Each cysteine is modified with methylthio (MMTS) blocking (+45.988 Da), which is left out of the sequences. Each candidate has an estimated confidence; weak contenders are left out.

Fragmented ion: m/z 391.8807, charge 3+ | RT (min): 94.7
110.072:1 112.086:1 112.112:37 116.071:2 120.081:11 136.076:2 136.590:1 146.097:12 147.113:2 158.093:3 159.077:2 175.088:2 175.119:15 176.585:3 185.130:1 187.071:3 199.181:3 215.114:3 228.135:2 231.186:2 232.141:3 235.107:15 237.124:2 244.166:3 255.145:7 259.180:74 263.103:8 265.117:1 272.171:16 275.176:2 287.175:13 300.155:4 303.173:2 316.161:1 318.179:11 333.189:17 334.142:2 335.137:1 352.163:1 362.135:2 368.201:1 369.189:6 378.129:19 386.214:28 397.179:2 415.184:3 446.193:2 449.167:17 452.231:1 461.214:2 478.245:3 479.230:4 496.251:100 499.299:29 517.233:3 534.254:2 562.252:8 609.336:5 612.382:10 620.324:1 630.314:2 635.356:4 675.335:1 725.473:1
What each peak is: 175.119: y1+; 272.171: y2+; 136.590: y2++; 386.214: y3+; 499.299: y4+; 612.382: y5+; 725.473: y6+; 263.103: b2+; 378.129: b3+; 449.167: b4+; 562.252: b5+; 675.335: b6+; 158.093: y1-NH3+; 255.145: y2-NH3+; 368.201: y3-H2O+; 369.189: y3-NH3+; 235.107: a2+; 534.254: a5+; 300.155: int DAL; 334.142: int FDA; 112.086: imm R-NH3; 120.081: imm F
Leading candidate: DFDALLINPR (99%)
Formula: C53H84N14O16; Calculated monoisotopic mass: 1172.6190 Da; Bond coverage: 8 of 9; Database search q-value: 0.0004; Protein: Guanine deaminase (Gda, Q9WTT6); Residues whose order the peaks leave open: D1-F2

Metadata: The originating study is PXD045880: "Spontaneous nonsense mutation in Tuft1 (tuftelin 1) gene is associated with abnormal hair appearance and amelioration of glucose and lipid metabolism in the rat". The sample was sourced from Rattus norvegicus. The sample: strain: BXH6 recombinant inbred; material: liver; genotype: Tuft1 nonsense mutant. Protease used: trypsin. Mass spectrometer: Orbitrap Exploris 480. Fragmentation method: HCD.